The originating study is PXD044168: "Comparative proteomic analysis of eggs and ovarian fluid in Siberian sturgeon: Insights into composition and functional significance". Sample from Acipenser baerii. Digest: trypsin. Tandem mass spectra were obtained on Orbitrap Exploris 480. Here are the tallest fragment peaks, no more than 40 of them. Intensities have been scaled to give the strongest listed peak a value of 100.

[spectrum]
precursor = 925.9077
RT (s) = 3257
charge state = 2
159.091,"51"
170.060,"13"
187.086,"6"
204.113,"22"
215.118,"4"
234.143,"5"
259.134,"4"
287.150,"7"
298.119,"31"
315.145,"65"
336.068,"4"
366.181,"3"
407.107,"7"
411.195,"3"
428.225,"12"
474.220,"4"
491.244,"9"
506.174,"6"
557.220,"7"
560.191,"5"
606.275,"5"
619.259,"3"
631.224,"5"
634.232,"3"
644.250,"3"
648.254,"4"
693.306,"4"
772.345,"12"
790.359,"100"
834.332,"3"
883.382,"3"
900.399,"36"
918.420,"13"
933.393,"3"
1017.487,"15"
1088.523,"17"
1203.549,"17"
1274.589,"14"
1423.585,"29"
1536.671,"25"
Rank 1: WQIC(+45.99)ADAVQPSN(+0.98)QESK
Assignment confidence: confident, 98%
Close rivals: -
Modified residues: methylthio (MMTS) blocking on C4 and deamidation on N12
Mass error: +1.8 ppm
Explained intensity: 86%
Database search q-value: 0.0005
Protein: Guanylate cyclase (EOD39_8564, A0A662YZ26)
Observed mass: 1849.801 Da
Stretches of unproven order: W1-Q2, Q13-E14, S15-K16
Labelled peaks:
| m/z | ion |
|---|---|
| 790.359 | y7 |
| 315.145 | b2 |
| 159.091 | immonium W |
| 900.399 | y8-H2O |
| 298.119 | b2-NH3 |
| 1423.585 | y13 |
| 1536.671 | y14 |
| 1088.523 | y10 |
| 1203.549 | y11 |
| 1017.487 | y9 |
| 1274.589 | y12 |
| 918.420 | y8 |
| 772.345 | y7-H2O |
| 428.225 | b3 |
| 491.244 | y4 |
| 557.220 | int PSN(+0.98)QE |
| 407.107 | int C(+45.99)ADA |
| 287.150 | a2 |
| 234.143 | y2 |
| 606.275 | y5 |
| 474.220 | y4-NH3 |
| 693.306 | y6 |
| 336.068 | int C(+45.99)AD |
| 933.393 | b8 |
| 834.332 | b7 |
| 644.250 | int PSN(+0.98)QES |